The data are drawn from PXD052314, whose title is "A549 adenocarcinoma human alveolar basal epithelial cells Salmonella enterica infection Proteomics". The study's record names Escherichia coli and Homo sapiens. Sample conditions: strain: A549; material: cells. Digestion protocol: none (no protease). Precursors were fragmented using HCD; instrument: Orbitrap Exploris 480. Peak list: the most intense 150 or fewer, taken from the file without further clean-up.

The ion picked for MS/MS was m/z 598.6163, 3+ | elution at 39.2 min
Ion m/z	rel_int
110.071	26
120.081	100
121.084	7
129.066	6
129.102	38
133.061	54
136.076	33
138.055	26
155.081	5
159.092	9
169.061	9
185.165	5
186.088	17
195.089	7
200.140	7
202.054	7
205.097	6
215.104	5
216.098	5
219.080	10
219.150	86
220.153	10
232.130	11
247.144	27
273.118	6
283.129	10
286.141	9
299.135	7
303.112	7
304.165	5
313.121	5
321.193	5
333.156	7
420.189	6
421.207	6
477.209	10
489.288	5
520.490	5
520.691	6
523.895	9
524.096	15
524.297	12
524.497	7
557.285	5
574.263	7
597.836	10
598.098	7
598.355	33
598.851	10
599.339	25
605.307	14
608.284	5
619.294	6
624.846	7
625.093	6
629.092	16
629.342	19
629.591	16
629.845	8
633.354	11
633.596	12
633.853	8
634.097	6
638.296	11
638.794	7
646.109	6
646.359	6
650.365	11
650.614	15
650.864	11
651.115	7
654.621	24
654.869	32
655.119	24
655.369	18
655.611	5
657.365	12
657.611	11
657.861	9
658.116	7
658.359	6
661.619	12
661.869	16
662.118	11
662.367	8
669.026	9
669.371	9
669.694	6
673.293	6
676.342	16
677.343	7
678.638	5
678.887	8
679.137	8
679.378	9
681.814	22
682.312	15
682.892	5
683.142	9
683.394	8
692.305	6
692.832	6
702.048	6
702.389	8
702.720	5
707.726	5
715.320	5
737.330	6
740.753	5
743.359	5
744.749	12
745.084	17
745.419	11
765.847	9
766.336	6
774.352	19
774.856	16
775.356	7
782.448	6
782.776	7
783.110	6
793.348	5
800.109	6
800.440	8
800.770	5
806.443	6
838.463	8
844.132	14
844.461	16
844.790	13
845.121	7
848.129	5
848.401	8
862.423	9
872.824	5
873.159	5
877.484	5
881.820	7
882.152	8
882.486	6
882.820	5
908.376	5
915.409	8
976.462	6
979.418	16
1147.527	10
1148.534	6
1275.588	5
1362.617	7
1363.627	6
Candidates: {"VFGQSGAGNNWAKGHYT": "near certain, 99%"}
PTMs: none
Molecular formula: C80H112N24O24
Calculated monoisotopic mass: 1792.8281 Da
Mass error: -0.6 ppm
Cleavages seen: 12 of 16
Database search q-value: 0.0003
Measured neutral mass: 1792.827 Da
Order taken from the database: V1-F2, G6-A7, G8-N9, Y16-T17
Annotated peaks:
* 110.07 = imm. H
* 120.08 = imm. F
* 121.08 = imm. F iso1
* 136.08 = imm. Y
* 159.09 = imm. W
* 186.09 = internal-GAG
* 216.10 = internal-SGA
* 219.15 = a2
* 220.15 = a2 iso1
* 247.14 = b2
* 273.12 = internal-GQS
* 283.13 = y2
* 304.17 = b3
* 333.16 = internal-FGQ
* 420.19 = y3
* 477.21 = y4
* 574.26 = y10++
* 605.31 = y5
* 638.30 = y12++
* 638.79 = y12++ iso1
* 676.34 = y6
* 677.34 = y6 iso1
* 681.81 = y13++
* 682.31 = y13++ iso1
* 737.33 = y14-NH3++
* 765.85 = y15-NH3++
* 774.35 = y15++
* 774.86 = y15++ iso1
* 775.36 = y15++ iso2
* 862.42 = y7
* 976.46 = y8
* 1147.53 = y10
* 1148.53 = y10 iso1
* 1275.59 = y12
* 1362.62 = y13
* 1363.63 = y13 iso1